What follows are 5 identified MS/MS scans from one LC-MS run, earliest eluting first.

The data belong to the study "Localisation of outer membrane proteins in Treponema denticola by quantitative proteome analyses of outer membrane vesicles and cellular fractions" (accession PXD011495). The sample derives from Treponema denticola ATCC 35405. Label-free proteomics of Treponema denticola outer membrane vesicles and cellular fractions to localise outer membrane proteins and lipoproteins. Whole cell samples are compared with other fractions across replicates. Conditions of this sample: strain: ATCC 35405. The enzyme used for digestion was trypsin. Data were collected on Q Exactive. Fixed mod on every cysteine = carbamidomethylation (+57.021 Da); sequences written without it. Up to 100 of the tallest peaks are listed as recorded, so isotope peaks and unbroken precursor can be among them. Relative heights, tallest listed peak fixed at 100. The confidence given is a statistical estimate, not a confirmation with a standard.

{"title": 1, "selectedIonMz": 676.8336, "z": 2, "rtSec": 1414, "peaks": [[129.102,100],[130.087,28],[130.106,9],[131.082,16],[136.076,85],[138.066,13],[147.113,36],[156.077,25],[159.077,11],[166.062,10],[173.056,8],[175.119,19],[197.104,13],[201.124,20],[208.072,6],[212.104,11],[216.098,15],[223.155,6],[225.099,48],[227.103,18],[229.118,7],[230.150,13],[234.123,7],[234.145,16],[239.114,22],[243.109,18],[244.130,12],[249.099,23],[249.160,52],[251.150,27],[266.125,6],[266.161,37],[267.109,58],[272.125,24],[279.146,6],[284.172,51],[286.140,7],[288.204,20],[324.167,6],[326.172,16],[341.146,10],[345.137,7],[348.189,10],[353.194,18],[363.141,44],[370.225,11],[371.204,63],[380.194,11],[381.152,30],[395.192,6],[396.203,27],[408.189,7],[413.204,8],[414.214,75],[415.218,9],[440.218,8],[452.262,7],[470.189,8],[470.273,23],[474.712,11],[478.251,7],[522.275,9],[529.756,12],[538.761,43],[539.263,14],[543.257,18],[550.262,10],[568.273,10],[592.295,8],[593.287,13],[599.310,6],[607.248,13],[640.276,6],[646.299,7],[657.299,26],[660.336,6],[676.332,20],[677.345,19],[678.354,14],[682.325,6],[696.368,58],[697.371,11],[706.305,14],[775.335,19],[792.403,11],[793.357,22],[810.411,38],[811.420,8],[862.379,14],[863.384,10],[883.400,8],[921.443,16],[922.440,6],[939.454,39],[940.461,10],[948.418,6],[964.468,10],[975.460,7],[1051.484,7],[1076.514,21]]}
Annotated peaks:
  147.113 y1
  284.172 y2
  371.204 y3
  470.273 y4
  599.310 y5
  696.368 y6
  810.411 y7
  939.454 y8
  1076.514 y9
  538.761 y9 2+
  414.214 b3
  543.257 b4
  657.299 b5
  883.400 b7
  129.102 y1-H2O
  130.087 y1-NH3
  266.161 y2-H2O
  353.194 y3-H2O
  452.262 y4-H2O
  792.403 y7-H2O
  921.443 y8-H2O
  529.756 y9-H2O 2+
  396.203 b3-H2O
  640.276 b5-NH3
  1051.484 b9-H2O
  249.160 a2
  197.104 internal-SH-CO
  201.124 internal-EV-CO
  212.104 internal-NP
  223.155 internal-LH-CO
  225.099 internal-SH
  227.103 internal-PE
  229.118 internal-EV
  239.114 internal-HE-CO
  249.099 internal-HE-H2O
  251.150 internal-LH
  267.109 internal-HE
  324.167 internal-VSH
  326.172 internal-PEV
  341.146 internal-ENP
  363.141 internal-HEN-H2O
  380.194 internal-LHE
  381.152 internal-HEN
  413.204 internal-PEVS
  440.218 internal-NPEV
  470.189 internal-ENPE
  550.262 internal-PEVSH
  136.076 imm(Y)
  130.106 y1-H2O isotope
  415.218 b3 isotope
  539.263 y9 2+ isotope
  697.371 y6 isotope
  811.420 y7 isotope
  922.440 y8-H2O isotope
  940.461 y8 isotope
Candidates: {"YLHENPEVSHK": "99%"}
From protein: Peptidase, M20/M25/M40 family (TDE_0816, Q73PI3)

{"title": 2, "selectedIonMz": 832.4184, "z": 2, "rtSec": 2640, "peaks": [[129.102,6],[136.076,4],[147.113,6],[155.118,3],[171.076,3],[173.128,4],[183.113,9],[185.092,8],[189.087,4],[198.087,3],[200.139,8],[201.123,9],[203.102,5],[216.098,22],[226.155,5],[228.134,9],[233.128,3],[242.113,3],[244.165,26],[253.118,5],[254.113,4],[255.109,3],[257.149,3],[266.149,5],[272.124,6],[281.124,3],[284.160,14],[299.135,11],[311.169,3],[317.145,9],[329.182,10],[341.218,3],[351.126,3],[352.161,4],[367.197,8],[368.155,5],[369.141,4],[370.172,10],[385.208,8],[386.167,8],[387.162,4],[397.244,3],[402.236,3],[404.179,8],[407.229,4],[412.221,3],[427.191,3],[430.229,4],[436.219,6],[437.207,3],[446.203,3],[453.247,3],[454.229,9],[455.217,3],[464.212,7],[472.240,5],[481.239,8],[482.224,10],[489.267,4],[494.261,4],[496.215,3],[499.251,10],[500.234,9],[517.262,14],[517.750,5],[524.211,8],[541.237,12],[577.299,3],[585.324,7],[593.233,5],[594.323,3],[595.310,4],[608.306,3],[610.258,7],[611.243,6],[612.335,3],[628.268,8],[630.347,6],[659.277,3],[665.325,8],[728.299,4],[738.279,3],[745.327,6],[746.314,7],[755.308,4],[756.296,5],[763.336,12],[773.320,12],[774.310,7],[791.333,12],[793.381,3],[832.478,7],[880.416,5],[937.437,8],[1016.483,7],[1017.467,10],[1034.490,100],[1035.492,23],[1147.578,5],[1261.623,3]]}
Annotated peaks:
  147.113 y1
  244.165 y2
  407.229 y3
  494.261 y4
  608.306 y5
  665.325 y6
  793.381 y7
  880.416 y8
  937.437 y9
  1034.490 y10
  517.750 y10 2+
  1147.578 y11
  1261.623 y12
  201.123 b2
  517.262 b5
  630.347 b6
  129.102 y1-H2O
  226.155 y2-H2O
  1016.483 y10-H2O
  1017.467 y10-NH3
  183.113 b2-H2O
  284.160 b3-H2O
  385.208 b4-H2O
  499.251 b5-H2O
  500.234 b5-NH3
  612.335 b6-H2O
  173.128 a2
  489.267 a5
  171.076 internal-ST-H2O
  185.092 internal-TT-H2O
  189.087 internal-ST
  198.087 internal-TN-H2O
  200.139 internal-NI-CO
  203.102 internal-TT
  216.098 internal-TN
  228.134 internal-NI
  242.113 internal-PGS
  299.135 internal-TTN-H2O
  311.169 internal-TNI-H2O
  317.145 internal-TTN
  329.182 internal-TNI
  370.172 internal-PGSQ
  387.162 internal-SQGN
  404.179 internal-STTN
  427.191 internal-PGSQG
  430.229 internal-TTNI
  541.237 internal-PGSQGN
  136.076 imm(Y)
  1035.492 y10 isotope
Candidates: {"LSTTNIPGSQGNSYPK": "99%"}

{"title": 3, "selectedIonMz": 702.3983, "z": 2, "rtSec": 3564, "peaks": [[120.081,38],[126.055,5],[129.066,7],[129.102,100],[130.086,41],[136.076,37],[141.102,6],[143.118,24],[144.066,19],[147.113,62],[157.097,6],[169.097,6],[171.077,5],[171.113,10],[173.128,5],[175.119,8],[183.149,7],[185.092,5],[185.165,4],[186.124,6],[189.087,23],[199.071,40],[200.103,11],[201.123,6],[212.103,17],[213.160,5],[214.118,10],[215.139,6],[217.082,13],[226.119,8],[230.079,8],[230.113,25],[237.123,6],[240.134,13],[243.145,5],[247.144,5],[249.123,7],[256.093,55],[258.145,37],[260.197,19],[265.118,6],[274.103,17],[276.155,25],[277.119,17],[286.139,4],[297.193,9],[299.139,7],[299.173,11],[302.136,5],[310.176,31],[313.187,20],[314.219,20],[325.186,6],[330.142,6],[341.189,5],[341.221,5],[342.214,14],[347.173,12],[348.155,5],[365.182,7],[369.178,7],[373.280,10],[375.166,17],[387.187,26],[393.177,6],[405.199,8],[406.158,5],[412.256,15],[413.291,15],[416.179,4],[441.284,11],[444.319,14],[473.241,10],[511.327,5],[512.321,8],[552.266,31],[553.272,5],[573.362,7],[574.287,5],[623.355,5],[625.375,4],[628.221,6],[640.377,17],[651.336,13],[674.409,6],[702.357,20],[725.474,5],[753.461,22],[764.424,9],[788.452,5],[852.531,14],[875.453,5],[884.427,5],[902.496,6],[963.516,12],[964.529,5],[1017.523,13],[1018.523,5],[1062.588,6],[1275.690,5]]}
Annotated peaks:
  147.113 y1
  276.155 y2
  405.199 y3
  552.266 y4
  651.336 y5
  764.424 y6
  963.516 y8
  1062.588 y9
  1275.690 y12
  186.124 b2
  243.145 b3
  342.214 b4
  441.284 b5
  512.321 b6
  640.377 b7
  753.461 b8
  852.531 b9
  129.102 y1-H2O
  130.086 y1-NH3
  258.145 y2-H2O
  387.187 y3-H2O
  875.453 y7-NH3
  169.097 b2-NH3
  226.119 b3-NH3
  325.186 b4-NH3
  623.355 b7-NH3
  314.219 a4
  214.118 internal-GGV
  299.173 internal-VAQ
  313.187 internal-AQL
  341.221 internal-QLV
  406.158 internal-FEE
  412.256 internal-VAQL
  120.081 imm(F)
  553.272 y4 isotope
Candidates: {"KGGVVAQLVFEEK": "99%"}
From protein: Probable cytosol aminopeptidase (pepA, Q73QZ3)

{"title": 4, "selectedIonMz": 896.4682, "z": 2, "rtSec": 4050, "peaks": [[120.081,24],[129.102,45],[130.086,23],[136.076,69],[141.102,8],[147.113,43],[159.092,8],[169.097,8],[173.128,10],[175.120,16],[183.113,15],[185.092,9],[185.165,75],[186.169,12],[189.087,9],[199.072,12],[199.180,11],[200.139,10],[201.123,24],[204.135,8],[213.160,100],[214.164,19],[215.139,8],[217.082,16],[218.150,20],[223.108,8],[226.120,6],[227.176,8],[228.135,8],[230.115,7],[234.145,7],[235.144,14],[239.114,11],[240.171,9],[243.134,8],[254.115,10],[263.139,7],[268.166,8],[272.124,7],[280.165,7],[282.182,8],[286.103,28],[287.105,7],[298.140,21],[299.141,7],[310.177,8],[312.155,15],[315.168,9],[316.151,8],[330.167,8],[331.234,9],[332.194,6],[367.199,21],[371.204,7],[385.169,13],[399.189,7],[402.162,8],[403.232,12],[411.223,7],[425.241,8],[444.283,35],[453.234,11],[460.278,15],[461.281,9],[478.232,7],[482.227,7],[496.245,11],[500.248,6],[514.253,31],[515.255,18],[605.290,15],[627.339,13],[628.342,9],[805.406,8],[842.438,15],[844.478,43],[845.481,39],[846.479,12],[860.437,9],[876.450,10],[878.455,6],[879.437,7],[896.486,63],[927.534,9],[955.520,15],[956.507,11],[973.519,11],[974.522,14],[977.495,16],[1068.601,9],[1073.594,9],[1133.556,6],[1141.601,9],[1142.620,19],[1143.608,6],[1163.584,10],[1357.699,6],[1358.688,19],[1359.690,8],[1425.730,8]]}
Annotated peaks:
  147.113 y1
  310.177 y2
  367.199 y3
  482.227 y4
  371.204 b3
  500.248 b4
  842.438 b7
  955.520 b8
  1068.601 b9
  1425.730 b12
  129.102 y1-H2O
  130.086 y1-NH3
  136.076 imm(Y)
Candidates: {"RVDELTQILQNDGYK": "99%"}
From protein: Glyoxalase family protein (TDE_1367, Q73MY9)

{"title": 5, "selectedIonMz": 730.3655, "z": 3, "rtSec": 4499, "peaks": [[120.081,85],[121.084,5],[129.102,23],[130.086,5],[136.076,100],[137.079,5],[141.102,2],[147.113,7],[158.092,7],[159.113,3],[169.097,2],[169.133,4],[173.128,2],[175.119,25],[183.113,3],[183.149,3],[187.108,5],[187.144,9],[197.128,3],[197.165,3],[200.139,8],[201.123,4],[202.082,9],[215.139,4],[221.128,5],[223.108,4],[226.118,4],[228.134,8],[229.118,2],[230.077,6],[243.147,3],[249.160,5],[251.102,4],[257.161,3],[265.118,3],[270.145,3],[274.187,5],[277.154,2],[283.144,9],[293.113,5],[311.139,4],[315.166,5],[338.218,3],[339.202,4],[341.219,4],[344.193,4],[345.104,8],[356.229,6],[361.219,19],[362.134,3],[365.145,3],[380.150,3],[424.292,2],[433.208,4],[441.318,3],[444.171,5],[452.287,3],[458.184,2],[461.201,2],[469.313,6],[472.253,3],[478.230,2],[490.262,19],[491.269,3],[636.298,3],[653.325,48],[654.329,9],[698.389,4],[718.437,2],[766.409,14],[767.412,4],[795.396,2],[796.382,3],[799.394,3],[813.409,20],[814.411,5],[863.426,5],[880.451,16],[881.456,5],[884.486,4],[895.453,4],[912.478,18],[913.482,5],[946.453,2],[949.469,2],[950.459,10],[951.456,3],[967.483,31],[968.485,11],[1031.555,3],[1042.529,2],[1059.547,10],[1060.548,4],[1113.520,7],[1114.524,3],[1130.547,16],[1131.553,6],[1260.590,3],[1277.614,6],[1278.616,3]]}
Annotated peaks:
  175.119 y1
  274.187 y2
  361.219 y3
  490.262 y4
  653.325 y5
  766.409 y6
  880.451 y7
  967.483 y8
  1130.547 y9
  1277.614 y10
  243.147 b2
  356.229 b3
  469.313 b4
  698.389 b6
  813.409 b7
  912.478 b8
  1059.547 b9
  158.092 y1-NH3
  257.161 y2-NH3
  344.193 y3-NH3
  472.253 y4-H2O
  636.298 y5-NH3
  863.426 y7-NH3
  949.469 y8-H2O
  950.459 y8-NH3
  1113.520 y9-NH3
  1260.590 y10-NH3
  226.118 b2-NH3
  338.218 b3-H2O
  339.202 b3-NH3
  452.287 b4-NH3
  795.396 b7-H2O
  796.382 b7-NH3
  895.453 b8-NH3
  1042.529 b9-NH3
  441.318 a4
  884.486 a8
  1031.555 a9
  159.113 internal-SV-CO
  169.097 internal-SV-H2O
  187.108 internal-SV
  200.139 internal-NL-CO
  202.082 internal-SN
  223.108 internal-YS-CO
  228.134 internal-NL
  230.077 internal-ND
  249.160 internal-LY-CO
  251.102 internal-YS
  265.118 internal-YE-CO
  277.154 internal-LY
  283.144 internal-FY-CO
  293.113 internal-YE
  311.139 internal-FY
  315.166 internal-SNL
  341.219 internal-NLI
  345.104 internal-NDD
  365.145 internal-YSN
  444.171 internal-NDDV
  478.230 internal-YSNL
  120.081 imm(F)
  136.076 imm(Y)
  121.084 imm(F) isotope
  137.079 imm(Y) isotope
  491.269 y4 isotope
  654.329 y5 isotope
  767.412 y6 isotope
  814.411 b7 isotope
  881.456 y7 isotope
  913.482 b8 isotope
  951.456 y8-NH3 isotope
  968.485 y8 isotope
  1060.548 b9 isotope
  1114.524 y9-NH3 isotope
  1131.553 y9 isotope
  1278.616 y10 isotope
Candidates: {"KNLINDDVFYSNLYESVR": "99%"}
From protein: Outer membrane protein, putative (TDE_2602, Q73JH3)